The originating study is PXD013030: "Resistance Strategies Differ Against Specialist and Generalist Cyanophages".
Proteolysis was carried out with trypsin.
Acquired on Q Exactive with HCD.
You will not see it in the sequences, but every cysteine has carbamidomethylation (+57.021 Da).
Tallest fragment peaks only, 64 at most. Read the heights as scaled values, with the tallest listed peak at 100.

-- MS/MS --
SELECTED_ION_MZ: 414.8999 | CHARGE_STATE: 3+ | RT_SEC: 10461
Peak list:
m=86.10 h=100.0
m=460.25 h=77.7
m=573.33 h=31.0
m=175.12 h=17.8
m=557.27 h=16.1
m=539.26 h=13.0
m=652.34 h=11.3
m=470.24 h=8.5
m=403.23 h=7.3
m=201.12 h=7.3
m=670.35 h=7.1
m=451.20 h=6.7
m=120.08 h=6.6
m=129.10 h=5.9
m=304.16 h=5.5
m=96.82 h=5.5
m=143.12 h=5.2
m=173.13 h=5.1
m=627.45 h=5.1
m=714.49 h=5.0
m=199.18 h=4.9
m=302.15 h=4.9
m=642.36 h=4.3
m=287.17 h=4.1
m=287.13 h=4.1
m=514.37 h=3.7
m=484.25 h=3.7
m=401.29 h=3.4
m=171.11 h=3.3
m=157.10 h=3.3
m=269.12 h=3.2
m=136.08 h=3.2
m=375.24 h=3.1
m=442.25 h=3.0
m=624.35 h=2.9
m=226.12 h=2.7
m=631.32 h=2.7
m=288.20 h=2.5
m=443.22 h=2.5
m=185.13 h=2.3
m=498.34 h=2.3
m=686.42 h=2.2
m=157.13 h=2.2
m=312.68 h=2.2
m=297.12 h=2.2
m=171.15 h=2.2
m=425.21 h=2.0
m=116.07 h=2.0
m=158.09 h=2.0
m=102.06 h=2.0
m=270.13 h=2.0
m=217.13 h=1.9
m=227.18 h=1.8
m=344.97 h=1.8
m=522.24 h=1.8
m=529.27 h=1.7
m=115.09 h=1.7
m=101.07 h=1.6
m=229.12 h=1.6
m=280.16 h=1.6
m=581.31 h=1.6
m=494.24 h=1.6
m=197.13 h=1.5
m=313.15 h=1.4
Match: PFGPASLLGVER (almost certain)
Calculated monoisotopic mass: 1241.6768 Da
Precursor mass error: +0.8 ppm
Matched intensity: 82%
Cleavages seen: 8 of 11
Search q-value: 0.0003
Measured neutral mass: 1241.678 Da
Ions assigned: imm. L/I 86.10, imm. E 102.06, imm. F 120.08, internal GV-CO 129.10, internal LG-CO 143.12, internal GV 157.10, y(1)-NH3 158.09, internal LG 171.11, internal SL-CO 173.13, y(1) 175.12, internal LL-CO 199.18, internal SL 201.12, a(2) 217.13, internal GPA 226.12, internal LL 227.18, internal VE 229.12, y(2)-NH3 287.13, y(5)++ 287.17, b(3) 302.15, y(2) 304.16, internal GPAS 313.15, y(3) 403.23, a(5) 442.25, y(4)-NH3 443.22, y(4) 460.25, b(5) 470.24, a(6) 529.27, b(6)-H2O 539.26, b(6) 557.27, y(5) 573.33, a(7) 642.36, b(7)-H2O 652.34, b(7) 670.35, y(6) 686.42